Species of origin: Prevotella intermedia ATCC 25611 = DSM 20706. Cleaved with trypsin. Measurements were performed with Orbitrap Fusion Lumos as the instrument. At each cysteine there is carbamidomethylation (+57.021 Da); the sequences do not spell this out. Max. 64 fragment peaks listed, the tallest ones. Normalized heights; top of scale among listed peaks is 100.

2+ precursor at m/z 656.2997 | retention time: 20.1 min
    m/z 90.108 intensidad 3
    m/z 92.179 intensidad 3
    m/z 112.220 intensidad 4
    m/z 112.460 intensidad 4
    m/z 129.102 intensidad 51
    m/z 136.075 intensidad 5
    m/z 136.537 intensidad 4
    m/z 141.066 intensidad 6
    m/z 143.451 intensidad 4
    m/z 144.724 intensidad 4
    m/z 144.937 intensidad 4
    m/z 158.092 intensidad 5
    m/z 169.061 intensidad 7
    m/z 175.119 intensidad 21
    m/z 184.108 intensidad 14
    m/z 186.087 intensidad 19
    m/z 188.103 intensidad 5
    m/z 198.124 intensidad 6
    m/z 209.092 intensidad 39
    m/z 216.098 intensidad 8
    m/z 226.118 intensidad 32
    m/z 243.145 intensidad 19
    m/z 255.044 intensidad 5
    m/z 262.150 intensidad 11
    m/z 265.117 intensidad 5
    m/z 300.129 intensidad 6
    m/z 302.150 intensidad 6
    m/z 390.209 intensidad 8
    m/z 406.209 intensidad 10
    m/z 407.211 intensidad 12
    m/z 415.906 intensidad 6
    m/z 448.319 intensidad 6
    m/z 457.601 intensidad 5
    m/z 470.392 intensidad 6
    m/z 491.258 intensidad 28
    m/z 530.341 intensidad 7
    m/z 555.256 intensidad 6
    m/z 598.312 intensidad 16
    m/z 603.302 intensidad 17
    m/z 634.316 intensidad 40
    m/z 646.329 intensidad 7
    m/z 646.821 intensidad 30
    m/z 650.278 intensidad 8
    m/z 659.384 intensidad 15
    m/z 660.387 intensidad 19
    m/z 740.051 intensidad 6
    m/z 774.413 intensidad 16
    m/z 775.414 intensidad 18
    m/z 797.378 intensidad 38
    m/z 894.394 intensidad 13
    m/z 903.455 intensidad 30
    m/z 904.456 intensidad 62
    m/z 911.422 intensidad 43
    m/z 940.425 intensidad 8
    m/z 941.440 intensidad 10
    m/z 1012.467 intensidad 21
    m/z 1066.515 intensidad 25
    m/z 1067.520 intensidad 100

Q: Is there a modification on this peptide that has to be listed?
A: Yes, modified as follows: methylation on E7.

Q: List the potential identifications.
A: ANNTNYE(me)TQSR
Match confidence: fairly confident, 90%

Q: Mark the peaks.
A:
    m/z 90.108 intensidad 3 [n/a]
    m/z 92.179 intensidad 3 [n/a]
    m/z 112.220 intensidad 4 [n/a]
    m/z 112.460 intensidad 4 [n/a]
    m/z 129.102 intensidad 51 [n/a]
    m/z 136.075 intensidad 5 [immonium Y]
    m/z 136.537 intensidad 4 [n/a]
    m/z 141.066 intensidad 6 [n/a]
    m/z 143.451 intensidad 4 [n/a]
    m/z 144.724 intensidad 4 [n/a]
    m/z 144.937 intensidad 4 [n/a]
    m/z 158.092 intensidad 5 [a2]
    m/z 169.061 intensidad 7 [b2-NH3]
    m/z 175.119 intensidad 21 [y1]
    m/z 184.108 intensidad 14 [n/a]
    m/z 186.087 intensidad 19 [b2]
    m/z 188.103 intensidad 5 [n/a]
    m/z 198.124 intensidad 6 [n/a]
    m/z 209.092 intensidad 39 [n/a]
    m/z 216.098 intensidad 8 [n/a]
    m/z 226.118 intensidad 32 [n/a]
    m/z 243.145 intensidad 19 [n/a]
    m/z 255.044 intensidad 5 [n/a]
    m/z 262.150 intensidad 11 [y2]
    m/z 265.117 intensidad 5 [n/a]
    m/z 300.129 intensidad 6 [b3]
    m/z 302.150 intensidad 6 [n/a]
    m/z 390.209 intensidad 8 [y3]
    m/z 406.209 intensidad 10 [n/a]
    m/z 407.211 intensidad 12 [n/a]
    m/z 415.906 intensidad 6 [n/a]
    m/z 448.319 intensidad 6 [n/a]
    m/z 457.601 intensidad 5 [n/a]
    m/z 470.392 intensidad 6 [n/a]
    m/z 491.258 intensidad 28 [y4]
    m/z 530.341 intensidad 7 [n/a]
    m/z 555.256 intensidad 6 [n/a]
    m/z 598.312 intensidad 16 [n/a]
    m/z 603.302 intensidad 17 [n/a]
    m/z 634.316 intensidad 40 [y5]
    m/z 646.329 intensidad 7 [n/a]
    m/z 646.821 intensidad 30 [n/a]
    m/z 650.278 intensidad 8 [n/a]
    m/z 659.384 intensidad 15 [n/a]
    m/z 660.387 intensidad 19 [n/a]
    m/z 740.051 intensidad 6 [n/a]
    m/z 774.413 intensidad 16 [n/a]
    m/z 775.414 intensidad 18 [n/a]
    m/z 797.378 intensidad 38 [y6]
    m/z 894.394 intensidad 13 [y7-NH3]
    m/z 903.455 intensidad 30 [n/a]
    m/z 904.456 intensidad 62 [n/a]
    m/z 911.422 intensidad 43 [y7]
    m/z 940.425 intensidad 8 [n/a]
    m/z 941.440 intensidad 10 [n/a]
    m/z 1012.467 intensidad 21 [y8]
    m/z 1066.515 intensidad 25 [n/a]
    m/z 1067.520 intensidad 100 [n/a]

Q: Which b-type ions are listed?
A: b2 and b3.

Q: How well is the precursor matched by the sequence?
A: The theoretical m/z is 656.2998, which gives an error of -0.2 ppm.

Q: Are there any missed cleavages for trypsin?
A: Zero missed sites.